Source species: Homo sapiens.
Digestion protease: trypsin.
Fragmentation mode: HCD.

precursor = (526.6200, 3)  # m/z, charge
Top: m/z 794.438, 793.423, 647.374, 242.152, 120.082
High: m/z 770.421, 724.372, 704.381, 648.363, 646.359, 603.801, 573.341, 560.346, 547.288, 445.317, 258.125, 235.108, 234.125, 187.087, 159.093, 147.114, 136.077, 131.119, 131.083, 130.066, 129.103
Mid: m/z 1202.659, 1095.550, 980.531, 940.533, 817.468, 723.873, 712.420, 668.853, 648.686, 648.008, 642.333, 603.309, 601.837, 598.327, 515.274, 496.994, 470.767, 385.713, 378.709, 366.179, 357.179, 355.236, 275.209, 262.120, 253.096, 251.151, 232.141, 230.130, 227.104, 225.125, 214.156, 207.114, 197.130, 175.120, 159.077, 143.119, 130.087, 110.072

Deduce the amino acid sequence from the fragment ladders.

Given a precursor m/z of 526.6200 and a charge of 3+, the neutral mass equals 1576.838 Da.

The y series is read from the C-terminus and starts from water plus a proton (19.018):
y1 147.114: +128.096 = K
y2 275.209: +128.095 = K
y4 445.317: +170.108 = a gap that may be A + V, or G + L/I (this step gives no order)
y5 560.346: +115.029 = possibly D
y6 647.374: +87.028 = S
y7 794.438: +147.064 = F
y8 980.531: +186.093 = W
y9 1095.550: +115.019 = D
From the end of the y ladder to the whole peptide (MH+): 482.30 = a stretch of undetermined residues

With a proton (1.007) as the starting point, the b ladder from the N-terminus reads:
b2 242.152: +241.145 = a gap that may be L/I + Q (this step gives no order)
b3 355.236: +113.084 = L/I
b5 598.327: +243.091 = a gap that may be D + Q, or E + N, or G + W (this step gives no order)

From b 355.236, y 1095.550 and the neutral mass: 128.07 = Q

These singly charged ions give only part of the sequence: [gap 241.145]LQDWFS[gap 115.029][gap 170.108]KK. Read L as L or I.

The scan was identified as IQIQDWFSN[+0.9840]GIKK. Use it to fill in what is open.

Gap 241.145 -> IQ (241.143)
Gap 115.029 -> N[+0.9840] (115.027)
Gap 170.108 -> GI (170.106)
Total: 1576.825 Da calculated, 1576.838 Da from the precursor.

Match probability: 99%
Peak annotations: F immonium at 120.082, y1-18 at 129.103, y1-17 at 130.087, y1 at 147.114, W immonium at 159.093, internal-FS-28 at 207.114, a2 at 214.156, b2-17 at 225.125, internal-FS at 235.108, b2 at 242.152, y2 at 275.209, b3 at 355.236, internal-IQD at 357.179, y4 at 445.317, y5 at 560.346, b5 at 598.327, y10-18^2 at 603.309, y10-17^2 at 603.801, y6 at 647.374, y11^2 at 668.853, y12-18^2 at 723.873, y12-17^2 at 724.372, y7 at 794.438, y8 at 980.531, y9 at 1095.550